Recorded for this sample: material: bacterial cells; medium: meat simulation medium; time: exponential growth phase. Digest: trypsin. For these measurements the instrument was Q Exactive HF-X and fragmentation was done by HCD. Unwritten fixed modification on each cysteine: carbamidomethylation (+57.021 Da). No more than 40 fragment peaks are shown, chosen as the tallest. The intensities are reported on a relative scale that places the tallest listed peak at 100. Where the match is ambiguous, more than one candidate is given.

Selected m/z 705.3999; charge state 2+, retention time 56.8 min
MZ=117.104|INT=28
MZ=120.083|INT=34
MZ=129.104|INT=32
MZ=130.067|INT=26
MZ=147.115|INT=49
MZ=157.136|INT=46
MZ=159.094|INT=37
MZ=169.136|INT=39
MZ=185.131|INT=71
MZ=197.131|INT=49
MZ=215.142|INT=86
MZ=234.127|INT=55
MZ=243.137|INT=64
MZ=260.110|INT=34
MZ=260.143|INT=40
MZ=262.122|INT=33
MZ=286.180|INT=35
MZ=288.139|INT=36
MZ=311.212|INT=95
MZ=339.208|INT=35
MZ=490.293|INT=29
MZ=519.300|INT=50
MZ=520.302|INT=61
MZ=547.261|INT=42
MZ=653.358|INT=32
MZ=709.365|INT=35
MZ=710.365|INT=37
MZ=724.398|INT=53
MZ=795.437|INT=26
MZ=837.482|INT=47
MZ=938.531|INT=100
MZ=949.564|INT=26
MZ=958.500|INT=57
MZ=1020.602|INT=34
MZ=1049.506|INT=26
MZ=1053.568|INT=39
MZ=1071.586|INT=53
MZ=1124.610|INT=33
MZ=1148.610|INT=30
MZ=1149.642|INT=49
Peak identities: y8 = 938.531, b2 = 185.131, y6 = 724.398, y1 = 147.115, y7 = 837.482, a2 = 157.136, imm(W) = 159.094, b3 = 286.180, y9 = 1124.610, y5 = 653.358, y1-H2O = 129.104, y4 = 490.293
Best hit: LATWTLAYTLEK
Reliability: very strong, 99%
Could also be: none close
PTMs: none
Elemental formula: C67H104N14O19
Calculated monoisotopic mass: 1408.7602 Da
Precursor error: +17.7 ppm
Measured neutral mass: 1408.785 Da
Residues the ladder does not order: L1-A2, T9-E11